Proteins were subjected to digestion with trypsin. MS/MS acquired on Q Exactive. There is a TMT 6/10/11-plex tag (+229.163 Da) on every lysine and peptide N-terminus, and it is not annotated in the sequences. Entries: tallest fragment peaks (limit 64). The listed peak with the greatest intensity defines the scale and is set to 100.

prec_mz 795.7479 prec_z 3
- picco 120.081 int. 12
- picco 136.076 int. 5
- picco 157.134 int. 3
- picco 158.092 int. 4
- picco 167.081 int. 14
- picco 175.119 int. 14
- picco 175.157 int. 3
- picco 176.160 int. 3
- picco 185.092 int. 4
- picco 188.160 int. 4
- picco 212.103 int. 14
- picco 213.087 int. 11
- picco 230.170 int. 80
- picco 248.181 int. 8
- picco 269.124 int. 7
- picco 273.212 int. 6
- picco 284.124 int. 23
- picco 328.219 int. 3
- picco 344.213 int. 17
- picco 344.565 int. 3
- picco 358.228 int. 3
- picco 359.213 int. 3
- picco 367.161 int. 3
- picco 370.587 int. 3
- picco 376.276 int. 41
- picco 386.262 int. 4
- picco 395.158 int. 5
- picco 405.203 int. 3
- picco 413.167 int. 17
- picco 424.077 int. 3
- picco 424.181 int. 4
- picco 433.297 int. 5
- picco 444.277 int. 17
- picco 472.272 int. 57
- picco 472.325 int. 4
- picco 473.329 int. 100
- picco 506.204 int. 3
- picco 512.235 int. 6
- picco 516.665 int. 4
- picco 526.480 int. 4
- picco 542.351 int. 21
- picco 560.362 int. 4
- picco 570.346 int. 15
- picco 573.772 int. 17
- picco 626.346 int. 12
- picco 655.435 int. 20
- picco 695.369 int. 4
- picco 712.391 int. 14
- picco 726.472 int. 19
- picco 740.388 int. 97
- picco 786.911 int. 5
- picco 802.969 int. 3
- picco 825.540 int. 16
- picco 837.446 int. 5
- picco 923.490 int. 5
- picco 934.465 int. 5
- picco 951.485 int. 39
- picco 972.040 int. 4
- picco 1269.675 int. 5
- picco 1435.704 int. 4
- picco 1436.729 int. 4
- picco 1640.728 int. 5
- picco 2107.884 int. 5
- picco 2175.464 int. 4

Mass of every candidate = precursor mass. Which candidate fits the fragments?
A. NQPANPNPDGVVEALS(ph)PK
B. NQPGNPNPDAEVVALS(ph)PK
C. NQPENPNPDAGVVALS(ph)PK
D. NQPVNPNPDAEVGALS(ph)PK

(B)
Matching the b and y ions to the spectrum gives 4 for A, 8 for B, 4 for C and 4 for D.

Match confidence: very high, 99%
Identified fragments:
| m/z | ion |
|---|---|
| 185.092 | int PD-CO |
| 212.103 | int NP |
| 213.087 | int PD |
| 230.170 | cleaved tag |
| 269.124 | int PGN |
| 284.124 | int PDA |
| 328.219 | y4-H3PO4++ |
| 344.213 | b1+ |
| 376.276 | y1+ |
| 413.167 | int PDAE |
| 424.181 | int PNPD |
| 444.277 | a2+ |
| 472.272 | b2+ |
| 473.329 | y2+ |
| 512.235 | int PDAEV |
| 542.351 | y3-H3PO4+ |
| 626.346 | b4+ |
| 655.435 | y4-H3PO4+ |
| 712.391 | a5+ |
| 726.472 | y5-H3PO4+ |
| 740.388 | b5+ |
| 825.540 | y6-H3PO4+ |
| 837.446 | b6+ |
| 923.490 | a7+ |
| 934.465 | b7-NH3+ |
| 951.485 | b7+ |